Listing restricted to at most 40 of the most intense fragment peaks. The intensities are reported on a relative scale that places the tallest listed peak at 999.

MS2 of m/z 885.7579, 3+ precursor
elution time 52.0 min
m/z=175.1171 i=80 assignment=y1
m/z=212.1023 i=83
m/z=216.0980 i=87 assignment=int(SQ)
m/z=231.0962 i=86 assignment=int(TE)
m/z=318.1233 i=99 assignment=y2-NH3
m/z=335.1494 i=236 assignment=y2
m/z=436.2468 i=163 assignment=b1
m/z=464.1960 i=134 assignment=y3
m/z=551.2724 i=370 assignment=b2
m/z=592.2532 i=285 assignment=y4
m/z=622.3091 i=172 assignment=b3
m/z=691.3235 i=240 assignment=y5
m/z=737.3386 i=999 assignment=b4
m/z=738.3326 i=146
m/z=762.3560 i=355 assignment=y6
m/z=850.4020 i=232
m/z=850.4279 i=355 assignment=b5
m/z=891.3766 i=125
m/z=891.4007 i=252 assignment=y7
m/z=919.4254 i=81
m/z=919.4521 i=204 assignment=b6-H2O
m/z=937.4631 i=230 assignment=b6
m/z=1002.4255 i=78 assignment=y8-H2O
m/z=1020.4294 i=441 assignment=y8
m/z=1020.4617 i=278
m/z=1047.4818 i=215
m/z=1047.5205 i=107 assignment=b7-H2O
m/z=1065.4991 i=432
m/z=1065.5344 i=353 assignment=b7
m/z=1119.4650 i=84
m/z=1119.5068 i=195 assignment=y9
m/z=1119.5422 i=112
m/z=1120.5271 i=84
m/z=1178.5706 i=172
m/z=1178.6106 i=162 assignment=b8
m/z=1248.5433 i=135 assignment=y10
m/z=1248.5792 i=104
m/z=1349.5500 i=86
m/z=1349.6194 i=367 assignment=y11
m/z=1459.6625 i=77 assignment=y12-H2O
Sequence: (+304.21)-MDADLSQLQTEVEEAVQEC(+57.02)R (99%)
Modifications: an iTRAQ 8-plex tag on the N-terminus and carbamidomethylation on C19
Intensity explained: 74%
Order taken from the database: none

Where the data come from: Sample organism: Felis catus. Sample conditions: time: 7 days post-infection. Protein digestion was performed with trypsin. Instrument = TripleTOF 5600.